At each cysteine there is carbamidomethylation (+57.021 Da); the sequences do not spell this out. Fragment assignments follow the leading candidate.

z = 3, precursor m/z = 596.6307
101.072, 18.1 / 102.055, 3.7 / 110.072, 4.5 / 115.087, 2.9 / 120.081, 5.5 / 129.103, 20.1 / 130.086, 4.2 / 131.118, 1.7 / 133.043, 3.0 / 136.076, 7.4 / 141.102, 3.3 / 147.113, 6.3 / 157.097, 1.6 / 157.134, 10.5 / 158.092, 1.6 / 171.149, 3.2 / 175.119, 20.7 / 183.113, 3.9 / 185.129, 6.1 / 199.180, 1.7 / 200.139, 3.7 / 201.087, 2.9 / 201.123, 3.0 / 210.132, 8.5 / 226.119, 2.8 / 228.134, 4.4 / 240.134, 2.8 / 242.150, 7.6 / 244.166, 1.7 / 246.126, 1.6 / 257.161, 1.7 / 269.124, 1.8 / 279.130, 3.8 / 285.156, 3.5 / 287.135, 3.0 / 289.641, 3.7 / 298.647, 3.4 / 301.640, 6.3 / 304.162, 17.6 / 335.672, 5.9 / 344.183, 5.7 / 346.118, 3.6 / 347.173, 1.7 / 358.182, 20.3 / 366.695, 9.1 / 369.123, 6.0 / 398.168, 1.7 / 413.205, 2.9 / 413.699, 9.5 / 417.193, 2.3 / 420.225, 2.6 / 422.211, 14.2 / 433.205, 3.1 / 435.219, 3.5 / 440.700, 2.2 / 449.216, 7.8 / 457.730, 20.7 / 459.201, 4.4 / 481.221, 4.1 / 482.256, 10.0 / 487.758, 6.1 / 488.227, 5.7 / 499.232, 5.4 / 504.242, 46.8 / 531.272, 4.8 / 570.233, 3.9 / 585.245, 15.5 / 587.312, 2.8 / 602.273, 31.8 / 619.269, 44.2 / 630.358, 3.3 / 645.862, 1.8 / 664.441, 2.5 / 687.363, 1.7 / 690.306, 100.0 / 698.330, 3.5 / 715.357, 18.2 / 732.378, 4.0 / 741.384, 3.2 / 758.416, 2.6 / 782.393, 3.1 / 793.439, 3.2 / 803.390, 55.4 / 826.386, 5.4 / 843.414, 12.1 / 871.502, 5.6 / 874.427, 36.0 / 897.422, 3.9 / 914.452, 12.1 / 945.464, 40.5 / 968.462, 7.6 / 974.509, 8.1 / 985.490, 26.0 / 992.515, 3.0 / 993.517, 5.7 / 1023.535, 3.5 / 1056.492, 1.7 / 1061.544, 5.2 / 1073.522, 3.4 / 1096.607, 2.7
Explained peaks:
m/z 101.072: imm Q
m/z 102.055: imm E
m/z 133.043: imm C(cam)
m/z 157.134: AI-CO internal
m/z 158.092: y1-NH3
m/z 175.119: y1
m/z 185.129: AI internal
m/z 200.139: NL-CO internal
m/z 201.087: AE internal
m/z 228.134: NL internal
m/z 240.134: b2-NH3
m/z 242.150: LQ internal
m/z 257.161: b2
m/z 287.135: y2-NH3
m/z 301.640: b5²⁺
m/z 304.162: y2
m/z 346.118: CAN internal
m/z 358.182: b6²⁺
m/z 413.205: b7-H2O²⁺
m/z 413.699: b7-NH3²⁺
m/z 417.193: b3
m/z 422.211: b7²⁺
m/z 433.205: y3
m/z 449.216: b8-NH3²⁺
m/z 457.730: b8²⁺
m/z 459.201: CANL internal
m/z 488.227: b4
m/z 504.242: y4
m/z 585.245: b5-NH3
m/z 602.273: b5
m/z 619.269: y5
m/z 687.363: a6
m/z 690.306: y6
m/z 698.330: b6-NH3
m/z 715.357: b6
m/z 803.390: y7
m/z 826.386: b7-NH3
m/z 843.414: b7
m/z 874.427: y8
m/z 897.422: b8-NH3
m/z 914.452: b8
m/z 945.464: y9
m/z 968.462: b9-NH3
m/z 985.490: b9
m/z 1056.492: y10-NH3
m/z 1073.522: y10
Peptide call: KQCANLQAAIADAEQ(+0.98)R
Estimated probability: 99%
Modified residues: deamidation on Q15
Theoretical neutral mass: 1786.8632 Da
Error: +4.0 ppm
Residues the ladder does not order: K1-Q2

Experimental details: Sample origin: Homo sapiens. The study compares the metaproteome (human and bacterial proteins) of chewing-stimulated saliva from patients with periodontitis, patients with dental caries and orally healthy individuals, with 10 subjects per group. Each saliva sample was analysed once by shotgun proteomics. Sample conditions: material: stimulated saliva; extract: LysC and trypsin digest; method: nano-LC C18 reversed phase, Q Exactive HF, top12 DDA HCD. Peptides were produced with trypsin as the protease. Method used for fragmentation: HCD.